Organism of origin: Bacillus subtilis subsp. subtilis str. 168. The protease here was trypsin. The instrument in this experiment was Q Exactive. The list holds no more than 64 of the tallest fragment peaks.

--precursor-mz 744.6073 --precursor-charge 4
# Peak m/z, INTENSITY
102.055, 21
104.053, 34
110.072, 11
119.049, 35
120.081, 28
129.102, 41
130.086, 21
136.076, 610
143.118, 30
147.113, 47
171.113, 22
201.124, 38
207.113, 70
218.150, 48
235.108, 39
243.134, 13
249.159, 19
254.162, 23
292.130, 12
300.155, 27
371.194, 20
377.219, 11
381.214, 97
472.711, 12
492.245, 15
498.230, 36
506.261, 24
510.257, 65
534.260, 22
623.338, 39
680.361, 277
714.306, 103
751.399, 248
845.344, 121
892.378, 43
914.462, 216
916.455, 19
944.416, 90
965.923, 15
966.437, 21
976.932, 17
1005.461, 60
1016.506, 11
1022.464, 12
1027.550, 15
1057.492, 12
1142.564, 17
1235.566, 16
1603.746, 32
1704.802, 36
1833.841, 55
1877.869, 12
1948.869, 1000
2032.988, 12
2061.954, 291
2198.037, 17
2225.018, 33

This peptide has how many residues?
25 residues.

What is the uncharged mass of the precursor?
That works out to 2974.400 Da: (m/z − 1.00728) × 4.

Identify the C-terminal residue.
K, that is, lysine.

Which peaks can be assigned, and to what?
y1 +K = 147.113, y2 +A = 218.150, y3 +Y = 381.214, y4 +E = 510.257, y5 +I = 623.338, y6 +G = 680.361, y7 +A = 751.399, y8 +Y = 914.462, y9 +I = 1027.550, y10 +D = 1142.564, y17 2+ = 1016.506, b2 +RP = 254.162, b4 +ED = 498.230, b6 +TD = 714.306, b7 +M = 845.344, b8 +V = 944.416, b8 2+ = 472.711, b9 +I = 1057.492, b13 = 1603.746, b14 +T = 1704.802, b15 +E = 1833.841, b16 +D = 1948.869, b17 +I = 2061.954, b18 +Y = 2225.018, y1-H2O = 129.102, y1-NH3 = 130.086, y2-NH3 = 201.124, y4-H2O = 492.245, GI-CO internal = 143.118, GI internal = 171.113, YA-CO internal = 207.113, YA internal = 235.108, IE internal = 243.134, YAG internal = 292.130, GIE internal = 300.155, AGIE internal = 371.194, immonium E = 102.055, immonium M = 104.053, immonium F = 120.081, immonium Y = 136.076

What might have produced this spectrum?
1) RPEDTDMVIFRENTEDIYAGIEYAK | 99%

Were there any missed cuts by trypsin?
Number missed: 1, directly after R11.

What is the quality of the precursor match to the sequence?
The computed m/z is 744.6077; the error is therefore -0.6 ppm.

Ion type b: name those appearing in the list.
b2, b4, b6, b7, b8, b9, b13, b14, b15, b16, b17 and b18.